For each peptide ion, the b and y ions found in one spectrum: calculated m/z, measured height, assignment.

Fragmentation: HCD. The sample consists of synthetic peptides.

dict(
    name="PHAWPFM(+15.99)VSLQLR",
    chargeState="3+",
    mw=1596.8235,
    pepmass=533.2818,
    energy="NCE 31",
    mzs=np.array([175.119, 235.119, 288.203, 295.148, 306.156, 368.682, 416.262, 442.200, 492.235, 529.346, 553.805, 589.288, 616.378, 715.446, 736.357, 862.482, 883.392]),
    intensities=np.array([136, 345, 76, 144, 141, 37, 196, 131, 281, 297, 40, 98, 999, 737, 255, 124, 147]),
    label=["y1", "b2", "y2", "b5^2", "b3", "b6^2", "y3", "b7^2", "b4", "y4", "y9^2", "b5", "y5", "y6", "b6", "y7", "b7"]
)

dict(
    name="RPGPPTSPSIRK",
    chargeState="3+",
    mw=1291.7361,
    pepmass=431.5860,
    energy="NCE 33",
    mzs=np.array([147.113, 204.621, 252.169, 253.148, 254.161, 300.695, 303.214, 303.672, 311.183, 344.211, 408.235, 416.298, 491.788, 503.330, 573.823, 600.383, 606.336, 687.415, 693.368, 788.462, 885.515]),
    intensities=np.array([78, 279, 14, 115, 404, 500, 33, 25, 766, 77, 158, 82, 17, 444, 14, 999, 201, 313, 183, 126, 70]),
    label=["y1", "b4^2", "y4^2", "b5^2", "b2", "y5^2", "y2", "b6^2", "b3", "y6^2", "b4", "y3", "y9^2", "y4", "b11^2", "y5", "b6", "y6", "b7", "y7", "y8"]
)

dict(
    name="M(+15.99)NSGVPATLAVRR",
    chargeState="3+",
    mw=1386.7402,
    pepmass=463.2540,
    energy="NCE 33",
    mzs=np.array([175.119, 262.086, 307.708, 331.220, 349.118, 358.232, 393.751, 406.139, 430.288, 442.277, 491.811, 501.326, 505.208, 520.322, 563.838, 614.410, 620.860, 715.457, 786.494, 883.547]),
    intensities=np.array([129, 81, 11, 11, 21, 21, 29, 4, 7, 999, 67, 28, 5, 282, 369, 21, 138, 17, 19, 60]),
    label=["y1", "b2", "y5^2", "y2", "b3", "y6^2", "y7^2", "b4", "y3", "y8^2", "y9^2", "y4", "b5", "y10^2", "y11^2", "y5", "y12^2", "y6", "y7", "y8"]
)

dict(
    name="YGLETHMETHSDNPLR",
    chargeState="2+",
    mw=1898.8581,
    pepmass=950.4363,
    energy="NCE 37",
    mzs=np.array([175.119, 221.092, 334.176, 385.256, 499.299, 600.261, 600.277, 701.358, 838.417, 939.464, 1068.507, 1199.547, 1336.606, 1437.654]),
    intensities=np.array([425, 188, 139, 310, 999, 224, 224, 313, 320, 471, 692, 687, 463, 197]),
    label=["y1", "b2", "b3", "y3", "y4", "b10^2", "y10^2", "y6", "y7", "y8", "y9", "y10", "y11", "y12"]
)

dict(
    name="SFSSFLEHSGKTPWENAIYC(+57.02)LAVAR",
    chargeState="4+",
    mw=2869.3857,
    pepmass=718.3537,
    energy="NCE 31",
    mzs=np.array([175.119, 208.634, 235.108, 246.156, 265.176, 322.140, 345.192, 345.224, 409.172, 416.262, 426.723, 483.266, 529.346, 531.256, 574.270, 612.285, 635.964, 669.324, 689.376, 733.366, 772.392, 781.893, 796.381, 821.414, 832.417, 850.425, 852.440, 860.902, 917.923, 928.458, 935.426, 953.442, 965.524, 968.491, 1009.984, 1036.561, 1037.020, 1091.516, 1150.604, 1279.646, 1308.622]),
    intensities=np.array([131, 9, 74, 128, 9, 41, 38, 213, 35, 639, 167, 21, 529, 9, 19, 51, 50, 22, 576, 21, 30, 28, 14, 28, 27, 95, 999, 54, 76, 31, 47, 267, 167, 29, 92, 41, 30, 27, 37, 15, 17]),
    label=["y1", "y4^2", "b2", "y2", "y5^2", "b3", "y6^2", "y3", "b4", "y4", "y7^2", "y8^2", "y5", "b14^3", "b15^3", "b16^3", "b17^3", "b6", "y6", "y12^2", "y20^3", "y13^2", "b14^2", "y21^3", "y14^2", "y22^3", "y7", "b15^2", "b16^2", "y24^3", "b8", "b17^2", "y8", "y17^2", "b18^2", "y9", "y18^2", "b19^2", "y10", "y11", "b12"]
)

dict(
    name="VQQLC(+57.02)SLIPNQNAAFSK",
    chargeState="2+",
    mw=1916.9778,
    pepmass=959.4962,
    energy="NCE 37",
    mzs=np.array([147.113, 228.134, 234.145, 356.193, 381.213, 452.250, 469.277, 523.287, 637.330, 716.340, 765.389, 879.432, 976.485, 1089.569]),
    intensities=np.array([67, 627, 195, 456, 165, 191, 100, 152, 147, 21, 77, 62, 999, 118]),
    label=["y1", "b2", "y2", "b3", "y3", "y4", "b4", "y5", "y6", "b6", "y7", "y8", "y9", "y10"]
)

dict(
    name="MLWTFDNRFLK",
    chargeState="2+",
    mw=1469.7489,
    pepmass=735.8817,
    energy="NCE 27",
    mzs=np.array([147.113, 245.132, 260.197, 407.265, 431.211, 520.780, 532.259, 532.753, 563.366, 606.287, 613.819, 662.829, 670.362, 677.409, 792.436, 794.354, 939.505, 1040.552, 1064.498, 1211.567, 1226.632, 1324.651, 1339.716]),
    intensities=np.array([175, 283, 82, 50, 147, 82, 106, 35, 23, 47, 999, 24, 300, 277, 208, 65, 421, 618, 59, 70, 442, 175, 33]),
    label=["y1", "b2", "y2", "y3", "b3", "y8^2", "b4", "b8^2", "y4", "b9^2", "y9^2", "b10^2", "y10^2", "y5", "y6", "b6", "y7", "y8", "b8", "b9", "y9", "b10", "y10"]
)

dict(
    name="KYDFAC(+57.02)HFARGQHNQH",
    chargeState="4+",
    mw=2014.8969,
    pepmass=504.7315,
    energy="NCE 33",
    mzs=np.array([156.077, 268.122, 284.135, 292.166, 313.153, 360.662, 365.513, 398.178, 407.193, 411.199, 438.713, 461.697, 464.543, 474.231, 488.222, 535.232, 535.237, 537.245, 540.249, 547.766, 554.261, 575.587, 578.264, 616.295, 620.950, 625.298, 629.941, 663.296, 677.311, 696.310, 720.317, 731.829, 741.341, 785.329, 805.363, 809.870, 862.877, 866.892, 947.455, 1094.524]),
    intensities=np.array([999, 13, 29, 23, 6, 6, 3, 80, 46, 77, 12, 17, 49, 101, 64, 45, 45, 153, 24, 246, 27, 112, 53, 179, 12, 39, 112, 22, 25, 102, 20, 117, 22, 60, 75, 13, 63, 37, 12, 15]),
    label=["y1", "y4^2", "y2", "b2", "b5^2", "y6^2", "y9^3", "y3", "b3", "y10^3", "y7^2", "b7^2", "y11^3", "y8^2", "y12^3", "b8^2", "y4", "y13^3", "b13^3", "y9^2", "b4", "y14^3", "b14^3", "y10^2", "b15^3", "b5", "y15^3", "y5", "b11^2", "y11^2", "y6", "y12^2", "b12^2", "b6", "y13^2", "b13^2", "y14^2", "b14^2", "y8", "y9"]
)

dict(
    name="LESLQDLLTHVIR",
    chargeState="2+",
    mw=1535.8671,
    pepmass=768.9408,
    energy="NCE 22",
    mzs=np.array([175.119, 243.134, 288.203, 330.166, 387.271, 443.250, 524.330, 547.819, 571.309, 604.362, 625.378, 647.878, 686.336, 712.399, 738.462, 799.420, 851.546, 912.504, 966.573, 1013.551, 1094.632, 1150.610, 1249.679, 1294.748, 1362.763]),
    intensities=np.array([184, 110, 153, 90, 104, 41, 248, 27, 93, 105, 401, 999, 200, 153, 381, 94, 250, 122, 317, 39, 260, 30, 111, 108, 109]),
    label=["y1", "b2", "y2", "b3", "y3", "b4", "y4", "y9^2", "b5", "y10^2", "y5", "y11^2", "b6", "y12^2", "y6", "b7", "y7", "b8", "y8", "b9", "y9", "b10", "b11", "y11", "b12"]
)

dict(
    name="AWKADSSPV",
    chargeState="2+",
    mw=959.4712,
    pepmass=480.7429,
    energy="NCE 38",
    mzs=np.array([118.086, 215.139, 258.124, 302.171, 330.161, 386.219, 457.256, 572.283, 659.315, 703.362, 746.347]),
    intensities=np.array([42, 999, 94, 17, 5, 13, 50, 28, 21, 28, 53]),
    label=["y1", "y2", "b2", "y3", "b6^2", "b3", "b4", "b5", "b6", "y7", "b7"]
)

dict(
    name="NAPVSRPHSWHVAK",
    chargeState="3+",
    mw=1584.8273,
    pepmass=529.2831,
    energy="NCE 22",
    mzs=np.array([147.113, 186.087, 218.150, 283.140, 602.820, 652.355, 684.850, 700.881, 720.368, 727.389, 736.399]),
    intensities=np.array([3, 159, 3, 10, 32, 38, 4, 999, 21, 4, 3]),
    label=["y1", "b2", "y2", "b3", "y10^2", "y11^2", "b12^2", "y12^2", "b13^2", "y6", "y13^2"]
)

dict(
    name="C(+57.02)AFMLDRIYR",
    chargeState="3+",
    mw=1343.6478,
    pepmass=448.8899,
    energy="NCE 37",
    mzs=np.array([175.119, 232.075, 304.187, 338.182, 361.701, 418.243, 451.266, 483.763, 557.297, 592.816]),
    intensities=np.array([812, 98, 809, 60, 52, 331, 360, 545, 999, 572]),
    label=["y1", "b2", "y4^2", "y2", "y5^2", "y6^2", "y3", "y7^2", "y8^2", "y9^2"]
)

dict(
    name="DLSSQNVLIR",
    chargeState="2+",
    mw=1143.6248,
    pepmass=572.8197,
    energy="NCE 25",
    mzs=np.array([175.119, 229.118, 288.203, 316.150, 371.732, 401.287, 403.182, 415.248, 458.764, 500.355, 515.306, 531.241, 614.398, 645.284, 742.457, 744.352, 829.489, 857.436, 916.521, 970.520]),
    intensities=np.array([311, 628, 184, 242, 44, 422, 30, 56, 439, 127, 109, 39, 389, 25, 544, 92, 587, 46, 999, 45]),
    label=["y1", "b2", "y2", "b3", "y6^2", "y3", "b4", "y7^2", "y8^2", "y4", "y9^2", "b5", "y5", "b6", "y6", "b7", "y7", "b8", "y8", "b9"]
)

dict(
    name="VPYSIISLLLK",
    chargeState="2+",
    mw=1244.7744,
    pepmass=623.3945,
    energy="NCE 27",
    mzs=np.array([147.113, 197.128, 260.197, 360.192, 373.281, 400.286, 447.224, 486.365, 525.334, 560.308, 573.397, 573.860, 673.392, 686.481, 760.424, 799.565, 873.508, 886.597, 986.592, 1049.661, 1099.676, 1146.713]),
    intensities=np.array([37, 127, 37, 43, 19, 4, 27, 13, 24, 23, 72, 999, 12, 128, 7, 73, 12, 237, 14, 225, 5, 61]),
    label=["y1", "b2", "y2", "b3", "y3", "y7^2", "b4", "y4", "y9^2", "b5", "y5", "y10^2", "b6", "y6", "b7", "y7", "b8", "y8", "b9", "y9", "b10", "y10"]
)